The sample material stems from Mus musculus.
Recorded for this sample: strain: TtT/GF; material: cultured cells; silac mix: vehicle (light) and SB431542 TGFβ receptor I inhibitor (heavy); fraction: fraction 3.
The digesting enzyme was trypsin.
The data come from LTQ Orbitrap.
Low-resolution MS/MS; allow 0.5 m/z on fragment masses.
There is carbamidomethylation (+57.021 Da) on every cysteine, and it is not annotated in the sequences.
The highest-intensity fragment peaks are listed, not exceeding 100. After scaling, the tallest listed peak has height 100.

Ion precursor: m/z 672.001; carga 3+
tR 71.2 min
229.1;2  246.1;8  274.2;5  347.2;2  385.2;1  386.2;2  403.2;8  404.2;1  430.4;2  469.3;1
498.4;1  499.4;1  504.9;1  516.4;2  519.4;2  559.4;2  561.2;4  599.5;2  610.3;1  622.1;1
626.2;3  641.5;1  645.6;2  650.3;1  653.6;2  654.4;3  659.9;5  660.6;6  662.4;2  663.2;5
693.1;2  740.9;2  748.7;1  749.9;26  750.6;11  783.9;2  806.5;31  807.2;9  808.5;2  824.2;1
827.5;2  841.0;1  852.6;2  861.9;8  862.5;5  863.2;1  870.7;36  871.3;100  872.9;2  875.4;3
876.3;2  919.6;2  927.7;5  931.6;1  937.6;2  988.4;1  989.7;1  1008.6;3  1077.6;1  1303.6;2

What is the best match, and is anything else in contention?
CLELFTELAEDK(+6.02)ENYK(+6.02) (prob. 99%)

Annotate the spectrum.
246.1 → a2
274.2 → b2
403.2 → b3
404.2 → b3 13C
559.4 → y4
561.2 → y9²⁺
626.2 → y10²⁺
663.2 → b5
749.9 → y12²⁺
806.5 → y13²⁺
861.9 → y14-H2O²⁺
871.3 → y14²⁺
875.4 → b7-H2O
927.7 → y15²⁺
1008.6 → y8
1077.6 → b9